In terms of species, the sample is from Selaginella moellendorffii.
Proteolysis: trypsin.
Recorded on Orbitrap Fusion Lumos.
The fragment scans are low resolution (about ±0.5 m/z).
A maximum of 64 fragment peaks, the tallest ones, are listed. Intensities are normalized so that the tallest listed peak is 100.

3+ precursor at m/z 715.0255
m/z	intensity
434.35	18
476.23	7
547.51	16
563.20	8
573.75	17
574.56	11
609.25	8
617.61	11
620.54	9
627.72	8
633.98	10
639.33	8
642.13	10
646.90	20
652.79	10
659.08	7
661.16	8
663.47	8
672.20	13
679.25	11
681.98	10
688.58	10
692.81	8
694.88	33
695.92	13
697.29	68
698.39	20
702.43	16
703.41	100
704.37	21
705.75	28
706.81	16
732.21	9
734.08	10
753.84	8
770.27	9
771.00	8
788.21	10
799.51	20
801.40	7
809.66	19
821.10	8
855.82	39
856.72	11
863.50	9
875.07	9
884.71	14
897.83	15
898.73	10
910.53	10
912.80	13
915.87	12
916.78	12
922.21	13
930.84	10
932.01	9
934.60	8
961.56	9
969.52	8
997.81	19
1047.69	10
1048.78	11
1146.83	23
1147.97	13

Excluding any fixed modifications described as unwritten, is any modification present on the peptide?
No, none.

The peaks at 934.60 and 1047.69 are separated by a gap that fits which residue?
Gap of 113.09 observed, consistent with residue mass 113.08 for leucine or isoleucine (L/I).

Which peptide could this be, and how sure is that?
GILGYTEEALVSTDFIGDSR, very strong

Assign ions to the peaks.
y4 (434.35) | y5 (547.51) | b12²⁺ (617.61) | b13-H2O²⁺ (659.08) | y13²⁺ (705.75) | y14²⁺ (770.27) | y7 (809.66) | b16²⁺ (855.82) | y8 (910.53) | y17²⁺ (930.84) | b9 (934.60) | b10 (1047.69) | b11 (1146.83) | b11 isotope (1147.97)